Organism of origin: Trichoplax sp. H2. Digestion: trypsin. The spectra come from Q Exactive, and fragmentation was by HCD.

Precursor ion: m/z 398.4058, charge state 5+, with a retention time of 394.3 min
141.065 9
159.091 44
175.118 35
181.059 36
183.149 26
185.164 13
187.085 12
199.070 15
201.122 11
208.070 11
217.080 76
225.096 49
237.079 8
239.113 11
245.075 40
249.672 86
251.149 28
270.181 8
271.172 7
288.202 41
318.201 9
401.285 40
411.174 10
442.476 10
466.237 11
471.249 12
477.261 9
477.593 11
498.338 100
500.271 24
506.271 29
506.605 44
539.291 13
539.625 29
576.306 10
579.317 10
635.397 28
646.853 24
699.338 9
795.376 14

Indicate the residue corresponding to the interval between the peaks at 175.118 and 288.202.
The step is 113.084; leucine or isoleucine (L/I) has residue mass 113.084 and matches it.

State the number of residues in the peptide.
It contains 17 residues.

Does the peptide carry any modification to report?
Modifications to report: none.

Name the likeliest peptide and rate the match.
* GADEVSHWDKIDHPIIR (confidence 99%)

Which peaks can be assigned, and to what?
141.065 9 ?
159.091 44 imm W
175.118 35 y1
181.059 36 ?
183.149 26 ?
185.164 13 ?
187.085 12 ?
199.070 15 ?
201.122 11 ?
208.070 11 ?
217.080 76 internal-DE-28
225.096 49 internal-SH
237.079 8 ?
239.113 11 ?
245.075 40 internal-DE
249.672 86 y4^2
251.149 28 ?
270.181 8 ?
271.172 7 y2-17
288.202 41 y2
318.201 9 y5^2
401.285 40 y3
411.174 10 internal-SHW
442.476 10 ?
466.237 11 ?
471.249 12 ?
477.261 9 y11^3
477.593 11 y11^3 M+1
498.338 100 y4
500.271 24 ?
506.271 29 y12^3
506.605 44 y12^3 M+1
539.291 13 y13^3
539.625 29 ?
576.306 10 ?
579.317 10 ?
635.397 28 y5
646.853 24 y10^2
699.338 9 ?
795.376 14 ?

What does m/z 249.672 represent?
It is y4^2 at m/z 249.672: the last 4 residues (PIIR), charge 2+.

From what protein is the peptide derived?
2-oxoisovalerate dehydrogenase subunit alpha (TRIADDRAFT_63370, B3S5B4, Trichoplax adhaerens), residues 243 to 259.

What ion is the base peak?
Assignment for m/z 498.338: y4, i.e. the last 4 residues (PIIR), charge 1+.